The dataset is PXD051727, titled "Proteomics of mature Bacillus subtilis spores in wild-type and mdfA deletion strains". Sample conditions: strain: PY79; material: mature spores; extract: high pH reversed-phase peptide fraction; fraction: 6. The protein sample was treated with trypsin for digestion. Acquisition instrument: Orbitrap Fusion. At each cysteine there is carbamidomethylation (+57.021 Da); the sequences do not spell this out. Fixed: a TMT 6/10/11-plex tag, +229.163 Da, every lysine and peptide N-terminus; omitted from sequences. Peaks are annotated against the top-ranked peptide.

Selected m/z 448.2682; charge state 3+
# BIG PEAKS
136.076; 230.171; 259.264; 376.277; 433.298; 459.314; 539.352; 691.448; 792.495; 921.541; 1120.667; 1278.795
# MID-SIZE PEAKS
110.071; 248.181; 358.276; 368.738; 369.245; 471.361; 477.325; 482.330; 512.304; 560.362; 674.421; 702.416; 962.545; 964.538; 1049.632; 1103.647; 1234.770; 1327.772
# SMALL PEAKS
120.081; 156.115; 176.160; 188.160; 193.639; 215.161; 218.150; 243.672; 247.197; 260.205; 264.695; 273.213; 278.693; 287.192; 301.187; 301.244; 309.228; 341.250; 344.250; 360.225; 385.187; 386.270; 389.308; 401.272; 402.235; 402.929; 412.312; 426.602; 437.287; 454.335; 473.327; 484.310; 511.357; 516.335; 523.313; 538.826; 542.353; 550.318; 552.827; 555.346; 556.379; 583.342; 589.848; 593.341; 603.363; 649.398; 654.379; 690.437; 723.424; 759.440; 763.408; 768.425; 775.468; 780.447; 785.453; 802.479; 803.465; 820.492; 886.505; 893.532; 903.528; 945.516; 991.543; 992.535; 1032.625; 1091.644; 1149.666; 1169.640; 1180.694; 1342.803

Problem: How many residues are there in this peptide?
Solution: 7 residues in total.

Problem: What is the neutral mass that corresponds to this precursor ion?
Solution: That works out to 1341.783 Da: (m/z − 1.00728) × 3.

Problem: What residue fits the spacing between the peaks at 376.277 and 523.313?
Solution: Peak-to-peak difference 147.036; matches methionine (M) with oxidation, residue mass 147.035.

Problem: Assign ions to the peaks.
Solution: 376.277 is y1, 523.313 is y2, 386.270 is b1, 193.639 is b1(2+), 556.379 is b3, 278.693 is b3(2+), 360.225 is b4(2+), 820.492 is b5, 459.314 is y2-CH4SO, 560.362 is y3-CH4SO, 723.424 is y4-CH4SO, 780.447 is y5-CH4SO, 893.532 is y6-CH4SO, 482.330 is b2-NH3, 539.352 is b3-NH3, 702.416 is b4-NH3, 802.479 is b5-H2O, 803.465 is b5-NH3, 402.235 is b5-NH3(2+), 903.528 is b6-CH4SO, 358.276 is a1, 471.361 is a2, 792.495 is a5, 1342.803 is parent, 136.076 is immonium Y, 230.171 is intact tag

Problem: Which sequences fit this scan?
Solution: RLGYTM(+15.99)K
Chance of being right: 0.99
Could also be: none in contention

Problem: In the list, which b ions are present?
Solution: b1, b3, b4 and b5.

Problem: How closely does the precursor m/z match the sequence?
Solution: The computed m/z is 448.2688; the error is therefore -1.2 ppm.

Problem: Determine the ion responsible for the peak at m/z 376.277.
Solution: What appears at m/z 376.277 is y1, namely the last residue (K), charge 1+.

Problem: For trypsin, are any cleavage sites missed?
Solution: n = 1; after R1.